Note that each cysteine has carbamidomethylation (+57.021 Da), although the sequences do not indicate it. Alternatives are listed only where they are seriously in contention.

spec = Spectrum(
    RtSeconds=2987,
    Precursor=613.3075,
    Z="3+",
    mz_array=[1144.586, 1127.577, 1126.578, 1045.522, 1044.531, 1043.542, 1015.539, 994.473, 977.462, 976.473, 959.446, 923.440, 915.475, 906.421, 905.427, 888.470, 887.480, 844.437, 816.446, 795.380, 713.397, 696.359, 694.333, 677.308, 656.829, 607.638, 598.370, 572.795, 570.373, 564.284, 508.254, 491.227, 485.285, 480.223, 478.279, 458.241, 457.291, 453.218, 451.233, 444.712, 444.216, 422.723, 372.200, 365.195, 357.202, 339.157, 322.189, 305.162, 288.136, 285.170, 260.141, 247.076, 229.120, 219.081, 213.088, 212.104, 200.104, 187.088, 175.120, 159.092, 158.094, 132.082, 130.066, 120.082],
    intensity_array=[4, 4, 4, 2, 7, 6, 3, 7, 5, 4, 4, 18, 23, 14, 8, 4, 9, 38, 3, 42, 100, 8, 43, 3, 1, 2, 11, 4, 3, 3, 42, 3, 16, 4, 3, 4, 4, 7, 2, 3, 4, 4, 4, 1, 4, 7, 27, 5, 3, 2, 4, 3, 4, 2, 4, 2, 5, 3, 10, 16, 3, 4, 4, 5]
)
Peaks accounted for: y1 at 175.120, y2 at 322.189, y3 at 451.233, y4 at 508.254, y5 at 694.333, y6 at 795.380, y7 at 923.440, y8 at 994.473, b2 at 285.170, b3 at 372.200, b4 at 485.285, b5 at 598.370, b6 at 713.397, b6²⁺ at 357.202, b7 at 844.437, b7²⁺ at 422.723, b8 at 915.475, b8²⁺ at 458.241, b9 at 1043.542, b10 at 1144.586, b10²⁺ at 572.795, y1-NH3 at 158.094, y2-NH3 at 305.162, y4-NH3 at 491.227, y5-NH3²⁺ at 339.157, y7-H2O at 905.427, y7-NH3 at 906.421, y7-H2O²⁺ at 453.218, y8-H2O at 976.473, b10-H2O at 1126.578, b10-NH3²⁺ at 564.284, b11-H2O²⁺ at 656.829, a4 at 457.291, a5 at 570.373, a7 at 816.446, a8 at 887.480, a9 at 1015.539, int AQ at 200.104, int DM-CO at 219.081, int LD at 229.120, int DM at 247.076, int TW-CO at 260.141, int TW at 288.136, imm(F) at 120.082, imm(W) at 159.092, b10-H2O M+1 at 1127.577
Best candidate: RQSLLDMAQTWGEFR - confident, 99%
Precursor error: +3.6 ppm | Measured neutral mass: 1836.901 Da

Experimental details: The analysed material came from Homo sapiens. Spectra were acquired by HCD fragmentation.